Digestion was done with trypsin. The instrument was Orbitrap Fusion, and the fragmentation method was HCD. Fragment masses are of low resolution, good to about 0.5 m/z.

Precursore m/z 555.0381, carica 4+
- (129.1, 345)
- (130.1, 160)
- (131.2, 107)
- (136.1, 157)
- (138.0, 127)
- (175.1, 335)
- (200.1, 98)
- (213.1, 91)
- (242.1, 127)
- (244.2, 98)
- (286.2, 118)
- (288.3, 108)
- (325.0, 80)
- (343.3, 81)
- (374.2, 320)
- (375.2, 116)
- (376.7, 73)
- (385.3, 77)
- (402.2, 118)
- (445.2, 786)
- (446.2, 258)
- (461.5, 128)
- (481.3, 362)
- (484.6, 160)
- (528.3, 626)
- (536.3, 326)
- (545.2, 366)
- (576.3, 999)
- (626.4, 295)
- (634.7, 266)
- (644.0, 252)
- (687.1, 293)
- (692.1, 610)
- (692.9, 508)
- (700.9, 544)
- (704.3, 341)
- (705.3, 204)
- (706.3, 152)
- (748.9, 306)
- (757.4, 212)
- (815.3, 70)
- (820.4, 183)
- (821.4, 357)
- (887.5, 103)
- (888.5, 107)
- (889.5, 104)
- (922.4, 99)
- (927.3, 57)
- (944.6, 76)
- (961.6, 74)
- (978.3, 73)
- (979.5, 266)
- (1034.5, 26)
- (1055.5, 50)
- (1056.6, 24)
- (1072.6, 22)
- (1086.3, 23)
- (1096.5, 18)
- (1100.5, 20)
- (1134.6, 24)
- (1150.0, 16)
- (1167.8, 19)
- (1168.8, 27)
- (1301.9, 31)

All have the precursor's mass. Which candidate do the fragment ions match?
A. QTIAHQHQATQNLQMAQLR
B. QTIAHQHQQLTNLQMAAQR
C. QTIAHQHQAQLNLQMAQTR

Choice B, QTIAHQHQQLTNLQMAAQR. Ion types: b and y; matched: 7 for A, 15 for B and 6 for C.

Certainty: very high, 99%
Assigned peaks: 175.1 -> y1 | 374.2 -> y3 | 445.2 -> y4 | 576.3 -> y5 | 704.3 -> y6 | 343.3 -> b3 | 944.6 -> b8 | 1072.6 -> b9 | 644.0 -> b11^2 | 700.9 -> b12^2 | 757.4 -> b13^2 | 821.4 -> b14^2 | 922.4 -> b16^2 | 286.2 -> y2-NH3 | 213.1 -> b2-NH3 | 1055.5 -> b9-NH3 | 692.1 -> b12-H2O^2 | 748.9 -> b13-H2O^2 or b13-NH3^2 | 375.2 -> y3 iso1 | 446.2 -> y4 iso1 | 705.3 -> y6 iso1 | 1056.6 -> b9-NH3 iso1